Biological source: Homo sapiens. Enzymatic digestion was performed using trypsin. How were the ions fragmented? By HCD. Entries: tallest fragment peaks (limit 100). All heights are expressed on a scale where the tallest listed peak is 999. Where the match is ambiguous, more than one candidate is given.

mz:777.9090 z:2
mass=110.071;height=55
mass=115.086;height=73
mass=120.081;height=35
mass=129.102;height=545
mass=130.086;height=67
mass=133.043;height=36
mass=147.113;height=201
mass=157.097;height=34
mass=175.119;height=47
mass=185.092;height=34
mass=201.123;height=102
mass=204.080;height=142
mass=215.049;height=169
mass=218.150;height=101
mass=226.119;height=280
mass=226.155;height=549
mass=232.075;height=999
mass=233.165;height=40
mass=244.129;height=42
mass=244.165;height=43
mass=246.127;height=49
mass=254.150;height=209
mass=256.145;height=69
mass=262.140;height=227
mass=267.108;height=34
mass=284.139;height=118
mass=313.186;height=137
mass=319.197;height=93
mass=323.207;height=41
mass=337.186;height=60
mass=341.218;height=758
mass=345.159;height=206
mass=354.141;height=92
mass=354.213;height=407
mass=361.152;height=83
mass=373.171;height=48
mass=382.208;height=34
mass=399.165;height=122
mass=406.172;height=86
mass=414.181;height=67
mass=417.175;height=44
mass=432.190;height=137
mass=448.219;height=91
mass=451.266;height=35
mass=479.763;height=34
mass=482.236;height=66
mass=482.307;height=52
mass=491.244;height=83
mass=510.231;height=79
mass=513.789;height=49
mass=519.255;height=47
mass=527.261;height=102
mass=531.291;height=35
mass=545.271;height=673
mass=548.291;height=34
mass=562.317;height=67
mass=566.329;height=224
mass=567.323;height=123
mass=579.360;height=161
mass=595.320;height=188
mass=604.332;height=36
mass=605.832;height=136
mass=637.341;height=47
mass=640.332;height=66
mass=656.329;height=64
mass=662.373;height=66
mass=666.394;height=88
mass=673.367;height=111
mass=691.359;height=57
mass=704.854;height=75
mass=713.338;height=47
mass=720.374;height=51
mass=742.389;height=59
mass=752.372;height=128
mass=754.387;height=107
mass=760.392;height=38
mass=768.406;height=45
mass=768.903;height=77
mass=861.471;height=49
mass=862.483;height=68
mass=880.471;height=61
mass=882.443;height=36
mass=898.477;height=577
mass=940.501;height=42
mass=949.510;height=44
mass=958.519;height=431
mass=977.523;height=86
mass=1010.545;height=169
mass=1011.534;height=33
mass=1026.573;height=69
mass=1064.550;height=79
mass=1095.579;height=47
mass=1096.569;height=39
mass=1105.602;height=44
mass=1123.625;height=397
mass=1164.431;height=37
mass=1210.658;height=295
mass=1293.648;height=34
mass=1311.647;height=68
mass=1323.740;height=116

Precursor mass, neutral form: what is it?
The m/z less the proton mass (1.00728), all multiplied by 2, is 1553.803 Da.

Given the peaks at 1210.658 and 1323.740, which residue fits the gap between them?
Gap 113.082: leucine or isoleucine (L/I), residue mass 113.084.

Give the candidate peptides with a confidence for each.
AC[+57.0215]ISPKPQKPWDK
Certainty: high, 99%
Next best: none

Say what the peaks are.
m/z 129.10: y1-H2O
m/z 130.09: y1-NH3
m/z 133.04: immonium C(cam)
m/z 147.11: y1
m/z 157.10: internal SP-CO
m/z 185.09: internal SP
m/z 201.12: internal IS
m/z 204.08: a2
m/z 226.12: internal PQ
m/z 226.16: internal PK
m/z 232.08: b2
m/z 244.13: y2-H2O
m/z 256.15: internal PW-CO
m/z 262.14: y2
m/z 284.14: internal PW
m/z 313.19: internal SPK
m/z 323.21: internal PKP
m/z 345.16: b3
m/z 354.21: internal KPQ
m/z 361.15: internal C[+57.0215]IS
m/z 399.17: internal PWD
m/z 414.18: b4-H2O
m/z 432.19: b4
m/z 448.22: y3
m/z 451.27: internal PKPQ
m/z 482.31: internal KPQK
m/z 513.79: y8++
m/z 527.26: y4-H2O
m/z 545.27: y4
m/z 562.32: y9++
m/z 579.36: internal PKPQK
m/z 605.83: y10++
m/z 637.34: internal PQKPW
m/z 662.37: y11++
m/z 673.37: y5
m/z 704.85: b12++
m/z 742.39: y12++
m/z 752.37: internal PQKPWD
m/z 754.39: b7
m/z 768.90: precursor-H2O++
m/z 880.47: y7-H2O
m/z 882.44: b8
m/z 898.48: y7
m/z 1010.55: b9
m/z 1026.57: y8
m/z 1123.63: y9
m/z 1210.66: y10
m/z 1323.74: y11

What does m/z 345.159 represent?
m/z 345.159 represents b3, namely the first 3 residues (ACI), charge 1+.

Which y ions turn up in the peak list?
y1, y2, y3, y4, y5, y7, y8, y9, y10, y11 and y12.

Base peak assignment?
The ion b2 accounts for m/z 232.075: the first 2 residues (AC), charge 1+.

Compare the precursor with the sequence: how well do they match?
Computed m/z 777.9085, giving +0.7 ppm error.